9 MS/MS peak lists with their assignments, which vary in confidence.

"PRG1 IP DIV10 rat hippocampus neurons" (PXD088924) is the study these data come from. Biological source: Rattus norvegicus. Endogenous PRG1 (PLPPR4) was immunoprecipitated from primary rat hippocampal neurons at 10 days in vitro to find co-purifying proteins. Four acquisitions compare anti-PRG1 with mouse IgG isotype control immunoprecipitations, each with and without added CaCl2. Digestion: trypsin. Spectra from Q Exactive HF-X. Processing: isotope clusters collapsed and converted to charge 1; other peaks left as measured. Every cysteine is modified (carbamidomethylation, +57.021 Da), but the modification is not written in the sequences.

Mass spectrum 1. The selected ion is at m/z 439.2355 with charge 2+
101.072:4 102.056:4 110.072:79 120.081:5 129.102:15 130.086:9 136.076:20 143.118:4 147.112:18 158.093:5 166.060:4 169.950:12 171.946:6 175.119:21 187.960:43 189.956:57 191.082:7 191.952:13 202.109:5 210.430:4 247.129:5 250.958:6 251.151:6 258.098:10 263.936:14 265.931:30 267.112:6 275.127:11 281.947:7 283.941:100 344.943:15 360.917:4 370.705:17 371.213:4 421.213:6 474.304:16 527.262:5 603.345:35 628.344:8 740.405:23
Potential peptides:
  HHEVSIR | strong, 90%
Peak labels: [(110.072, "immonium H"), (603.345, "y5"), (740.405, "y6"), (175.119, "y1"), (370.705, "y6(2+)"), (474.304, "y4"), (275.127, "b2"), (158.093, "y1-17"), (247.129, "a2"), (102.056, "immonium E")]

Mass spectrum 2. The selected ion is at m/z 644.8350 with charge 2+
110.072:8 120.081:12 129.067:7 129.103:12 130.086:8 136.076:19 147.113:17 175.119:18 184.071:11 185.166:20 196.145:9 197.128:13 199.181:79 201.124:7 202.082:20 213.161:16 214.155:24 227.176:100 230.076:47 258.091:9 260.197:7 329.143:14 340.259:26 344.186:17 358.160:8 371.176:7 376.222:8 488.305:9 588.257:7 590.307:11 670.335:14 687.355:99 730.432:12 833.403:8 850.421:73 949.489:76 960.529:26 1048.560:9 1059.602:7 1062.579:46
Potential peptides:
  NDVTELEDLIK | very strong, 99%
Peak labels: [(230.076, "b2"), (960.529, "y8"), (202.082, "a2"), (147.113, "y1"), (329.143, "b3"), (730.432, "y6"), (129.103, "y1-18"), (488.305, "y4"), (130.086, "y1-17"), (260.197, "y2"), (1059.602, "y9")]

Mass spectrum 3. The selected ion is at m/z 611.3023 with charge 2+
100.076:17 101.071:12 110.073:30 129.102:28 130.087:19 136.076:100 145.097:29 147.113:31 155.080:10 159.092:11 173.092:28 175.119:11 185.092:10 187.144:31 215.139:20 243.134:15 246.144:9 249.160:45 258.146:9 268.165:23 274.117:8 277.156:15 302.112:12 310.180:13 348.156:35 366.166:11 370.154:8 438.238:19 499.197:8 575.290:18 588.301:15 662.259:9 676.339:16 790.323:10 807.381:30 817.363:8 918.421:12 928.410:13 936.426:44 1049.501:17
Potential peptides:
  ATIEMTHYQK | very strong, 99%
Peak labels: [(136.076, "immonium Y"), (936.426, "y7"), (147.113, "y1"), (187.144, "TI-28 internal"), (807.381, "y6"), (110.073, "immonium H"), (145.097, "a2"), (129.102, "y1-18"), (173.092, "b2"), (268.165, "b3-18"), (215.139, "TI internal"), (130.087, "y1-17"), (438.238, "y3"), (575.290, "y4"), (1049.501, "y8"), (676.339, "y5"), (243.134, "IE internal"), (918.421, "y7-18"), (101.071, "immonium Q"), (155.080, "b2-18"), (258.146, "y2-17"), (499.197, "EMTH internal"), (370.154, "MTH internal")]

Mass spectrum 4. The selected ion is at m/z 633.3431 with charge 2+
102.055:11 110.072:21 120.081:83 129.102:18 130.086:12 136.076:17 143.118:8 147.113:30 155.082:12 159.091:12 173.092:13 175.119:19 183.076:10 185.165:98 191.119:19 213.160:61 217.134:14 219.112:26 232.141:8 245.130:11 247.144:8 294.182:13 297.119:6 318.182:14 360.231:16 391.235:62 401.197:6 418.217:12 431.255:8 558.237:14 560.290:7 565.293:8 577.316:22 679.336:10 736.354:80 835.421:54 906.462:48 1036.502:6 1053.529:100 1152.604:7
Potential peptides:
  IVFAVGNFWGR | very strong, 99%
Peak labels: [(1053.529, "y9"), (185.165, "a2"), (120.081, "immonium F"), (736.354, "y6"), (213.160, "b2"), (835.421, "y7"), (906.462, "y8"), (219.112, "FA internal"), (175.119, "y1"), (191.119, "FA-28 internal"), (360.231, "b3"), (318.182, "VFA internal"), (159.091, "immonium W"), (418.217, "y3"), (679.336, "y5"), (232.141, "y2"), (565.293, "y4"), (247.144, "VF internal"), (1152.604, "y10"), (1036.502, "y9-17"), (401.197, "y3-17")]

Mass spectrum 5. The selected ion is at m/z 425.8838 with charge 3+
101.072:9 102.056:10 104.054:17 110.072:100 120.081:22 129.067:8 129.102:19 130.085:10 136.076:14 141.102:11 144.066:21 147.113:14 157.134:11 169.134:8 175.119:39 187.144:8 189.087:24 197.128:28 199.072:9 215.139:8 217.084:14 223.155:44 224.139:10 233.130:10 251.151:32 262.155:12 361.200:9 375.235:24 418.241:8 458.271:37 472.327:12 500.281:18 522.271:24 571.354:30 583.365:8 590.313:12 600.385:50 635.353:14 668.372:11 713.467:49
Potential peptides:
  QLMQDELDRK | weak, 60%
Peak labels: [(129.102, "y1-18"), (104.054, "immonium M"), (147.113, "y1"), (130.085, "y1-17"), (102.056, "immonium E"), (224.139, "b2-18"), (101.072, "a1"), (418.241, "y3")]

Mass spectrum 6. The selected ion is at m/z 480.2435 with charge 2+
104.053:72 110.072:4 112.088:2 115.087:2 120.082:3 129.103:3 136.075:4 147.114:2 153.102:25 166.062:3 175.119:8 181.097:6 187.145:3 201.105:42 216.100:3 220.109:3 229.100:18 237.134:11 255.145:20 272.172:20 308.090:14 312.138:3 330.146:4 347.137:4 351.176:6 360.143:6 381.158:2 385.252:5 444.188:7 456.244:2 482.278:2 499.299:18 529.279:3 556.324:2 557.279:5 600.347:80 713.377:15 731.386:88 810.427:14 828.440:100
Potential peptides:
  MPMTNIPR | very strong, 99%
Peak labels: [(828.440, "y7"), (731.386, "y6"), (600.347, "y5"), (104.053, "immonium M"), (201.105, "a2"), (272.172, "y2"), (255.145, "y2-17"), (229.100, "b2"), (499.299, "y4"), (713.377, "y6-18"), (810.427, "y7-18"), (175.119, "y1"), (444.188, "PMTN internal"), (360.143, "b3"), (557.279, "PMTNI internal"), (385.252, "y3"), (347.137, "MTN internal"), (330.146, "PMT internal"), (216.100, "TN internal"), (312.138, "PMT-18 internal"), (112.088, "immonium R-17")]

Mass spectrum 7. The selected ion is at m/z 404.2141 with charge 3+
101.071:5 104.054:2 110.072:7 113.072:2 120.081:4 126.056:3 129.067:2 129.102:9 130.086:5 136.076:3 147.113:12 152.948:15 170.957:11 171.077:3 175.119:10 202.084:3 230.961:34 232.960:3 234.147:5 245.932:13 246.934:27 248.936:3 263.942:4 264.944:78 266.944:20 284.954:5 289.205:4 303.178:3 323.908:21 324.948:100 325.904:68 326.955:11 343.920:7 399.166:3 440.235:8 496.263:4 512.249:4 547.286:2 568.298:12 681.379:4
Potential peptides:
  QSSNLIQHQR | strong, 90%
Peak labels: [(568.298, "y4"), (175.119, "y1"), (440.235, "y3"), (110.072, "immonium H"), (101.071, "a1"), (512.249, "b5-18"), (681.379, "y5"), (399.166, "b4-18"), (303.178, "y2")]

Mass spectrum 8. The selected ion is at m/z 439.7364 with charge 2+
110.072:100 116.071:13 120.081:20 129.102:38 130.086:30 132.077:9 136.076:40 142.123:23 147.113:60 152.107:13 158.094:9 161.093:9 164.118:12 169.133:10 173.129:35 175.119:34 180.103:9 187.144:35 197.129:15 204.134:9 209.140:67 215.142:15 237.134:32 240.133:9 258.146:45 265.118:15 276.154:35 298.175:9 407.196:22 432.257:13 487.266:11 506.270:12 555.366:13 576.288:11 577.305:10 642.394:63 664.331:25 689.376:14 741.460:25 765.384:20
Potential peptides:
  LTSAVMEK | very strong, 99%
Peak labels: [(147.113, "y1"), (258.146, "y2-18"), (129.102, "y1-18"), (187.144, "a2"), (276.154, "y2"), (130.086, "y1-17"), (664.331, "y6"), (407.196, "y3"), (765.384, "y7"), (197.129, "b2-18"), (215.142, "b2"), (506.270, "y4"), (577.305, "y5")]

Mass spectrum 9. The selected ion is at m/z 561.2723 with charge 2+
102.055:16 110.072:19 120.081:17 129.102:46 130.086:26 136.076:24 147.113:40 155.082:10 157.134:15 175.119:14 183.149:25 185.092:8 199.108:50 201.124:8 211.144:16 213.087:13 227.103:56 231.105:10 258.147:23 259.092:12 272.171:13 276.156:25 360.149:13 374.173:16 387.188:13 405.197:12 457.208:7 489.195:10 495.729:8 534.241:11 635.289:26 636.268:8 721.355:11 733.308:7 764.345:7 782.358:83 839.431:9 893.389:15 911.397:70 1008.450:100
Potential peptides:
  LPEFTEEEK | very strong, 99%
Peak labels: [(1008.450, "y8"), (782.358, "y6"), (911.397, "y7"), (227.103, "PE internal"), (199.108, "PE-28 internal"), (129.102, "y1-18"), (147.113, "y1"), (130.086, "y1-17"), (635.289, "y5"), (276.156, "y2"), (183.149, "a2"), (258.147, "y2-18"), (120.081, "immonium F"), (374.173, "PEF internal"), (102.055, "immonium E"), (211.144, "b2"), (893.389, "y7-18"), (387.188, "y3-18"), (259.092, "EE internal"), (405.197, "y3"), (534.241, "y4"), (495.729, "y8-18(2+)"), (764.345, "y6-18"), (733.308, "PEFTEE internal")]